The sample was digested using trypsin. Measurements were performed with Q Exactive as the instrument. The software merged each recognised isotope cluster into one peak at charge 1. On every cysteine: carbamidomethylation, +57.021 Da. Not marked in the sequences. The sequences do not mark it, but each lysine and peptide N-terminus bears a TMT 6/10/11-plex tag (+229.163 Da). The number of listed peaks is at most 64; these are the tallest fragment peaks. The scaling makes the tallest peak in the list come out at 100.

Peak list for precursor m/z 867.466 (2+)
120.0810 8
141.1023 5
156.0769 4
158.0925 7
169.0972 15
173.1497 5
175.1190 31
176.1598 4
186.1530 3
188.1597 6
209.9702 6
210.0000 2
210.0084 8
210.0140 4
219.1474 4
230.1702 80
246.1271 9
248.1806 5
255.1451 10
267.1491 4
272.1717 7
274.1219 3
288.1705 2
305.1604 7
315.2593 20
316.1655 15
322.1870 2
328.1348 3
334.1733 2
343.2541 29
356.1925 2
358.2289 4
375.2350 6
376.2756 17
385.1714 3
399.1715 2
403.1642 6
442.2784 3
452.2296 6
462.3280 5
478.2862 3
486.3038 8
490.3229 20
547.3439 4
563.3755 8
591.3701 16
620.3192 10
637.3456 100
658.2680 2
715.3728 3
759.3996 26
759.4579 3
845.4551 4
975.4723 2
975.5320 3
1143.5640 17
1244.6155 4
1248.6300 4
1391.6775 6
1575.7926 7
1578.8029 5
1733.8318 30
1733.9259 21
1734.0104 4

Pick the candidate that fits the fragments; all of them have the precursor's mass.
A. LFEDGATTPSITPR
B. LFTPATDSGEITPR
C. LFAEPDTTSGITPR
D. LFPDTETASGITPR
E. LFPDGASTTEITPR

Selected: B, LFTPATDSGEITPR. Tally of matched b and y ions: 8 for A, 14 for B, 8 for C, 8 for D and 8 for E.

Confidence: confident
Peak identities:
mz,ion
230.1702,tag ion
175.1190,y1+
343.2541,b1+
759.3996,y7+
1733.9259,precursor+
490.3229,b2+
315.2593,a1+
1143.5640,y11+
591.3701,b3+
255.1451,y2-NH3+
486.3038,y4+
120.0810,imm. F
563.3755,a3+
272.1717,y2+
158.0925,y1-NH3+
1391.6775,y13+
462.3280,a2+
1244.6155,y12+
1248.6300,b10+
385.1714,int PATD
975.5320,b7+
759.4579,b5+
356.1925,y3-NH3+
975.4723,y9+